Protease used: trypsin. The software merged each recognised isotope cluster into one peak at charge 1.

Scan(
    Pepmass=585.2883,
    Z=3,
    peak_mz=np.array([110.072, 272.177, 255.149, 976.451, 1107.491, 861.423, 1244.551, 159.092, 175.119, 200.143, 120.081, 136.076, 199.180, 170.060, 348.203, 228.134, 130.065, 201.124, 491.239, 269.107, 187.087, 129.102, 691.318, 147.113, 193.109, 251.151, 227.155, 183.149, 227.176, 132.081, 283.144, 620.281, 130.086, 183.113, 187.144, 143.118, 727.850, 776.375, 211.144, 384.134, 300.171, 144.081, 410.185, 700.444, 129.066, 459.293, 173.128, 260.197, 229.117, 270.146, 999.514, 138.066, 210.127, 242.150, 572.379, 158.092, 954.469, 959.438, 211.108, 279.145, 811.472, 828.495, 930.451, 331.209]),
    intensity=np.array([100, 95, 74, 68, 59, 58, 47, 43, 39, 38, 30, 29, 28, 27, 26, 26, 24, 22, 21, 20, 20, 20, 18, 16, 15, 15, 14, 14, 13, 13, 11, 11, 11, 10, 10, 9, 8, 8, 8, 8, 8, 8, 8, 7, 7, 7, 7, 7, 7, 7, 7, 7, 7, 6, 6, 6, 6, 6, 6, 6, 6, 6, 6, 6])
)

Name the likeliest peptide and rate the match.
WLPLHMN[+0.9840]GLAEC[+57.0215]GVR
Conf.: 0.99

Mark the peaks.
* 175.119 = y1
* 331.209 = y3
* 491.239 = y4
* 620.281 = y5
* 691.318 = y6
* 861.423 = y8
* 976.451 = y9
* 1107.491 = y10
* 1244.551 = y11
* 727.850 = y13(2+)
* 300.171 = b2
* 158.092 = y1-NH3
* 272.177 = a2
* 183.149 = internal-LP-CO
* 211.144 = internal-LP
* 242.150 = internal-GLA
* 251.151 = internal-LH
* 269.107 = internal-HM
* 348.203 = internal-PLH
* 384.134 = internal-HMN[+0.9840]
* 110.072 = H immonium
* 159.092 = W immonium

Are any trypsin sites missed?
No, none.

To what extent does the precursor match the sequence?
Compared with the calculated m/z (585.2886), the error amounts to -0.5 ppm.

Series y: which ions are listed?
y1, y3, y4, y5, y6, y8, y9, y10, y11 and y13.

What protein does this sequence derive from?
Uncharacterized protein C05D11.1-like (LOC118273517, A0A9R0EU95, Spodoptera frugiperda), residues 573 to 587; it is shared, with other genes numbering 1.